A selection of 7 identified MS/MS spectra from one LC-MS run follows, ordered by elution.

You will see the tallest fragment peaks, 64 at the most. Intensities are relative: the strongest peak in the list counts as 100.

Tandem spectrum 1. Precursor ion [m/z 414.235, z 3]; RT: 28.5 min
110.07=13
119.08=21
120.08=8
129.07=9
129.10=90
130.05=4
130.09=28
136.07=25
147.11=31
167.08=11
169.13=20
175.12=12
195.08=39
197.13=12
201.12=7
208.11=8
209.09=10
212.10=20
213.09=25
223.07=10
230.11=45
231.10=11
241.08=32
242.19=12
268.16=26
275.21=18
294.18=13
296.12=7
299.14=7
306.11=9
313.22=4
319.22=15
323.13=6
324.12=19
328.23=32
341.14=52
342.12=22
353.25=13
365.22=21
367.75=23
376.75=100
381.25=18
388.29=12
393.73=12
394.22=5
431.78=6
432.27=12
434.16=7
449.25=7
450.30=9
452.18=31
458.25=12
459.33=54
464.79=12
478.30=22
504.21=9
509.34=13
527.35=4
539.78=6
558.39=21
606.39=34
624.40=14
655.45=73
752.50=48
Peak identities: 147.11 = y1 | 275.21 = y2 | 388.29 = y3 | 459.33 = y4 | 558.39 = y5 | 655.45 = y6 | 328.23 = y6 2+ | 752.50 = y7 | 376.75 = y7 2+ | 129.10 = y1-H2O | 130.09 = y1-NH3 | 432.27 = y8-NH3 2+ | 241.08 = b2-H2O | 342.12 = b3-H2O | 231.10 = a2 | 268.16 = internal PVA | 294.18 = internal PPV | 313.22 = internal ALK | 365.22 = internal PPVA | 381.25 = internal PVAL | 478.30 = internal PPVAL | 509.34 = internal PVALK | 606.39 = internal PPVALK
First choice: EETQPPVALKK picked at isotope +1 (90%)
Molecular formula: C55H94N14O18
Explained intensity: 55%
Precursor neutral mass: 1239.683 Da (M+1 peak)

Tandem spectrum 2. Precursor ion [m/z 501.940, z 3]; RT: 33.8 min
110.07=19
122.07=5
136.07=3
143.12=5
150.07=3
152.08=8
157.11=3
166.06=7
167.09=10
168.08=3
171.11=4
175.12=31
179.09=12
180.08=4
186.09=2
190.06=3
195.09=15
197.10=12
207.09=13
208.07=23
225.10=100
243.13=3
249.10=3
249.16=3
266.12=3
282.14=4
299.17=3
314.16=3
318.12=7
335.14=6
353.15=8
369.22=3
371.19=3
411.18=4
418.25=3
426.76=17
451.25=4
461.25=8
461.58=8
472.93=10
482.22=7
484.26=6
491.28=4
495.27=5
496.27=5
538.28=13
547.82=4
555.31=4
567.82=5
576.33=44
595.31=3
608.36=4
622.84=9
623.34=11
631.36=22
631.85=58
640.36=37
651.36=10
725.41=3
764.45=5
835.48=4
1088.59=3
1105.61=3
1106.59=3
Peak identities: 175.12 = y1 | 555.31 = y4 | 426.76 = y7 2+ | 491.28 = y8 2+ | 547.82 = y9 2+ | 576.33 = y10 2+ | 640.36 = y11 2+ | 472.93 = y12 3+ | 225.10 = b2 | 353.15 = b3 | 157.11 = y1-H2O | 451.25 = y3-NH3 | 538.28 = y4-NH3 | 651.36 = y5-NH3 | 764.45 = y6-NH3 | 835.48 = y7-NH3 | 418.25 = y7-NH3 2+ | 567.82 = y10-NH3 2+ | 631.36 = y11-H2O 2+ | 631.85 = y11-NH3 2+ | 207.09 = b2-H2O | 335.14 = b3-H2O | 168.08 = b3-H2O 2+ | 197.10 = a2 | 496.27 = p-NH3 3+ | 143.12 = internal GL-CO | 171.11 = internal GL | 186.09 = internal QG | 243.13 = internal LE | 266.12 = internal HQ | 299.17 = internal QGL | 371.19 = internal GLEA | 110.07 = imm. H
First choice: SHQGLEALLSHRR (99%)
Molecular formula: C63H106N24O19
Explained intensity: 71%
Precursor neutral mass: 1502.798 Da

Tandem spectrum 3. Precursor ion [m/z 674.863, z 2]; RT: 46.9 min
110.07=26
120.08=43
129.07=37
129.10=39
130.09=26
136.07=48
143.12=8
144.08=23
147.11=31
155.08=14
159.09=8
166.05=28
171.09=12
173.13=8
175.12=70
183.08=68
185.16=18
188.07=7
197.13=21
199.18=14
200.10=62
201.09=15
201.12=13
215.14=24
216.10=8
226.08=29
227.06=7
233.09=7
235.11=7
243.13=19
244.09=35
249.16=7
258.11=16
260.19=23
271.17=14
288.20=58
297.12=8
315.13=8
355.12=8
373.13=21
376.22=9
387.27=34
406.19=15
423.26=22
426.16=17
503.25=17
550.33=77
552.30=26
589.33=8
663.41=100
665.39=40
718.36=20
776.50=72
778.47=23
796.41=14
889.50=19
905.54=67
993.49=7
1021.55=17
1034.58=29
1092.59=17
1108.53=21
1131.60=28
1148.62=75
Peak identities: 175.12 = y1 | 288.20 = y2 | 387.27 = y3 | 550.33 = y4 | 663.41 = y5 | 776.50 = y6 | 905.54 = y7 | 1034.58 = y8 | 1148.62 = y9 | 200.10 = b2 | 271.17 = y2-NH3 | 1131.60 = y9-NH3 | 183.08 = b2-NH3 | 297.12 = b3-NH3 | 426.16 = b4-NH3 | 215.14 = internal EI-CO | 216.10 = internal NE-CO | 226.08 = internal NE-H2O | 243.13 = internal EI | 244.09 = internal NE | 355.12 = internal NEE-H2O | 373.13 = internal NEE | 376.22 = internal LYV | 136.07 = imm. Y
First choice: AQNEEILYVLR picked at isotope +1 (90%)
Molecular formula: C60H98N16O19
Explained intensity: 57%
Precursor neutral mass: 1347.711 Da (M+1 peak)

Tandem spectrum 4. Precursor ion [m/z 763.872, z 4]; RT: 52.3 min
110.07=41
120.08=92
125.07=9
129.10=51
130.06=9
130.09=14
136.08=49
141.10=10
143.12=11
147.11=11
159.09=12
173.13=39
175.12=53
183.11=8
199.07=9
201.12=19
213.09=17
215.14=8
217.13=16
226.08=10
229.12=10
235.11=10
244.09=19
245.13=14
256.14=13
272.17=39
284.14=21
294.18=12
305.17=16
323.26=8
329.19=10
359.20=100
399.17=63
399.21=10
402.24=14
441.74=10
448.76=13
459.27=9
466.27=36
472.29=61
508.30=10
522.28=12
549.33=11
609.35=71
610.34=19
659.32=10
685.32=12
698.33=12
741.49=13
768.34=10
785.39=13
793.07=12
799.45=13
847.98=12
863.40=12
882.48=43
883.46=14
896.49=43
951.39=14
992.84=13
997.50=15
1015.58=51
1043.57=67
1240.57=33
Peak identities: 175.12 = y1 | 272.17 = y2 | 359.20 = y3 | 472.29 = y4 | 609.35 = y5 | 305.17 = y5 2+ | 882.48 = y8 | 441.74 = y8 2+ | 997.50 = y9 | 1240.57 = y11 | 685.32 = y12 2+ | 863.40 = y15 2+ | 245.13 = b2 | 399.21 = b7 2+ | 1043.57 = b9 | 522.28 = b9 2+ | 785.39 = b13 2+ | 217.13 = a2 | 173.13 = internal IS-CO | 183.11 = internal IS-H2O | 201.12 = internal IS | 213.09 = internal PD | 244.09 = internal DQ | 256.14 = internal PW-CO | 284.14 = internal PW | 399.17 = internal PWD | 110.07 = imm. H | 120.08 = imm. F | 159.09 = imm. W
First choice: FPDALRPFVPWDQLENEDSSVHISPR picked at isotope +1 (90%)
Molecular formula: C138H203N37O42
Explained intensity: 62%
Precursor neutral mass: 3051.459 Da (M+1 peak)

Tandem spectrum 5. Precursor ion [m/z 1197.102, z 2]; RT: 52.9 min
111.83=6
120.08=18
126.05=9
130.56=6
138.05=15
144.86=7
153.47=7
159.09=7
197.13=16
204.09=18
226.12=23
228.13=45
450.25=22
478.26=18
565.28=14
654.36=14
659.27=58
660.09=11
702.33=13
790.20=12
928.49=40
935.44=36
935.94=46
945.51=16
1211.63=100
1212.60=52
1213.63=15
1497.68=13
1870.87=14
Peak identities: 450.25 = y3 | 565.28 = y4 | 702.33 = y5 | 928.49 = y7 | 1211.63 = y10 | 1497.68 = y14 | 935.44 = y17 2+ | 228.13 = b2 | 197.13 = internal VP | 226.12 = internal PQ | 120.08 = imm. F | 935.94 = y17 2+ isotope
First choice: INVPVPQFGGGDPADIIHDFQR picked at isotope +1 (85%) or INVPVPQ[Deamidated]FGGGDPADIIHDFQR (5%)
The 1 Da shift has two readings: isotope or deamidation.
Molecular formula: C108H162N30O32
Explained intensity: 57%
Precursor neutral mass: 2392.189 Da (M+1 peak)

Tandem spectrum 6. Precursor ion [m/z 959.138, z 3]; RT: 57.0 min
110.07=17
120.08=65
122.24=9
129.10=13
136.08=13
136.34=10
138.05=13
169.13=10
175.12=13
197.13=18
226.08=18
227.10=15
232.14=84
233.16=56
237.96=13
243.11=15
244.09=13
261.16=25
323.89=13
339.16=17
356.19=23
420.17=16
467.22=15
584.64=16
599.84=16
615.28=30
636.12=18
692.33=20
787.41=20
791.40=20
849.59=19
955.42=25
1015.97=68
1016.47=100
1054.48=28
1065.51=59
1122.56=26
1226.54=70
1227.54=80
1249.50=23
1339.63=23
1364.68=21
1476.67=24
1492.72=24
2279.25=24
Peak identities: 175.12 = y1 | 232.14 = y2 | 339.16 = y7 2+ | 955.42 = y9 | 1054.48 = y10 | 1226.54 = y12 | 1339.63 = y13 | 1476.67 = y14 | 1015.97 = y20 2+ | 1065.51 = y21 2+ | 261.16 = b2 | 615.28 = b5-NH3 | 233.16 = a2 | 226.08 = internal EN-H2O | 227.10 = internal PE | 243.11 = internal NQ | 244.09 = internal EN | 356.19 = internal NQL | 110.07 = imm. H | 120.08 = imm. F | 1016.47 = y20 2+ isotope | 1227.54 = y12 isotope
First choice: LFENQLVGPESIAHIGDVMFTGTADGR picked at isotope +1 (90%)
Molecular formula: C126H196N34O41S
Explained intensity: 69%
Precursor neutral mass: 2874.392 Da (M+1 peak)

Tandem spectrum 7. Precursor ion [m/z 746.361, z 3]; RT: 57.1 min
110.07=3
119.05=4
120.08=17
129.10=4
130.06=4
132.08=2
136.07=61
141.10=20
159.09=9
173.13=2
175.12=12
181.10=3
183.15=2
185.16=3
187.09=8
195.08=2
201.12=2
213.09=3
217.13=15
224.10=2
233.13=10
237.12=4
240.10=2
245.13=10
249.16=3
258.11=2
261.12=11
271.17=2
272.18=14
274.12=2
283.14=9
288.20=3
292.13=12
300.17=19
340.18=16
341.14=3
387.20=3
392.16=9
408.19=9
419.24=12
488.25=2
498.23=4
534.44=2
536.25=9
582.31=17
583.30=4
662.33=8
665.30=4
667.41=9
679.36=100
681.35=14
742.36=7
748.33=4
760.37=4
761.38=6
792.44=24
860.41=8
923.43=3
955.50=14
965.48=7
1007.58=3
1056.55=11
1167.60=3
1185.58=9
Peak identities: 175.12 = y1 | 288.20 = y2 | 419.24 = y3 | 582.31 = y4 | 679.36 = y5 | 340.18 = y5 2+ | 792.44 = y6 | 955.50 = y7 | 1056.55 = y8 | 1185.58 = y9 | 300.17 = b2 | 387.20 = b3 | 760.37 = b6 | 923.43 = b7 | 271.17 = y2-NH3 | 283.14 = y4-NH3 2+ | 662.33 = y5-NH3 | 498.23 = b4-H2O | 742.36 = b6-H2O | 272.18 = a2 | 217.13 = internal PF-CO | 233.13 = internal PY-CO | 240.10 = internal QE-H2O | 245.13 = internal PF | 258.11 = internal QE | 261.12 = internal PY | 274.12 = internal WS | 292.13 = internal YQ | 392.16 = internal PYM | 408.19 = internal PFY | 536.25 = internal PFYQ | 120.08 = imm. F | 136.07 = imm. Y | 159.09 = imm. W
First choice: IWSEPFYQETYLPYMIR picked at isotope +1 (90%)
Molecular formula: C108H150N22O28S
Explained intensity: 77%
Precursor neutral mass: 2236.061 Da (M+1 peak)

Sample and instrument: This one is from Homo sapiens. Protein digestion was performed with trypsin. MS/MS fragmentation: HCD.